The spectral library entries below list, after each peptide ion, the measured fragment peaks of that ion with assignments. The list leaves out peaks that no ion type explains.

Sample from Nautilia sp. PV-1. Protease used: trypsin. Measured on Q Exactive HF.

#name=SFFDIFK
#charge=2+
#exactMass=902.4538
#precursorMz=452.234
mz | I | assignment
----- | ----- | -----
120.081 | 38 | immonium F
129.102 | 4 | y1-H2O
147.113 | 6 | y1
207.113 | 100 | a2
235.107 | 6 | b2
263.102 | 12 | int. FD
294.181 | 21 | y2
376.186 | 13 | int. FDI
407.264 | 4 | y3
522.289 | 4 | y4
669.361 | 32 | y5
Certainty: 99%

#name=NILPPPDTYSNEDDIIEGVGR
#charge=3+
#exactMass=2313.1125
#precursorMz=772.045
mz | I | assignment
----- | ----- | -----
136.075 | 42 | immonium Y
200.139 | 100 | a2
215.139 | 35 | int. IE-CO
228.134 | 90 | b2
232.140 | 29 | y2
243.132 | 9 | int. IE
341.217 | 39 | b3
388.229 | 42 | y4
517.271 | 33 | y5
630.355 | 51 | y6
858.465 | 13 | y8
938.930 | 30 | y17 2+
973.489 | 12 | y9
987.461 | 33 | y18 2+
1102.536 | 11 | y10
Certainty: 99%

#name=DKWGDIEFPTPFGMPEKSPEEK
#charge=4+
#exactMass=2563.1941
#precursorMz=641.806
mz | I | assignment
----- | ----- | -----
102.055 | 12 | immonium E
120.081 | 87 | immonium F
129.102 | 41 | y1-H2O
130.086 | 5 | y1-NH3
147.112 | 22 | y1
159.092 | 10 | immonium W
171.113 | 32 | int. PT-CO
181.097 | 5 | int. PT-H2O
199.108 | 22 | int. PT
217.133 | 22 | int. FP-CO
226.118 | 9 | b2-H2O
227.102 | 11 | b2-NH3
243.133 | 5 | int. IE
245.128 | 11 | int. FP
258.144 | 14 | y2-H2O
276.155 | 17 | y2
302.150 | 22 | int. PFG
405.196 | 17 | y3
413.181 | 5 | b3-NH3
430.209 | 5 | b3
433.189 | 9 | int. PFGM
442.229 | 5 | int. PEKS
459.222 | 12 | y12 3+
472.239 | 12 | y8 2+
502.249 | 14 | y4
566.269 | 10 | y10 2+
589.281 | 9 | y5
602.255 | 21 | b5
639.804 | 27 | y11 2+
688.330 | 100 | y12 2+
715.339 | 11 | b6
717.375 | 9 | y6
738.853 | 19 | y13 2+
787.380 | 24 | y14 2+
844.383 | 42 | b7
943.472 | 64 | y8
991.443 | 9 | b8
992.455 | 10 | b8 isotope
1131.535 | 19 | y10
1375.650 | 9 | y12
Certainty: 99%

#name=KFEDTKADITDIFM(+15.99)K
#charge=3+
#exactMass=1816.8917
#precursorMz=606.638
mz | I | assignment
----- | ----- | -----
120.081 | 18 | immonium F
129.102 | 100 | y1-H2O
147.113 | 18 | y1
230.150 | 16 | y2-CH4SO
294.148 | 7 | y2
377.218 | 6 | a3
401.712 | 8 | b7-H2O 2+
410.715 | 5 | b7 2+
441.216 | 18 | y3
468.229 | 5 | b8 2+
554.297 | 8 | y4
621.285 | 8 | b5
632.805 | 8 | b11 2+
669.327 | 6 | y5
706.375 | 19 | y6-CH4SO
770.373 | 8 | y6
934.481 | 5 | y8-CH4SO
998.489 | 5 | y8
1005.521 | 8 | y9-CH4SO
Certainty: 99%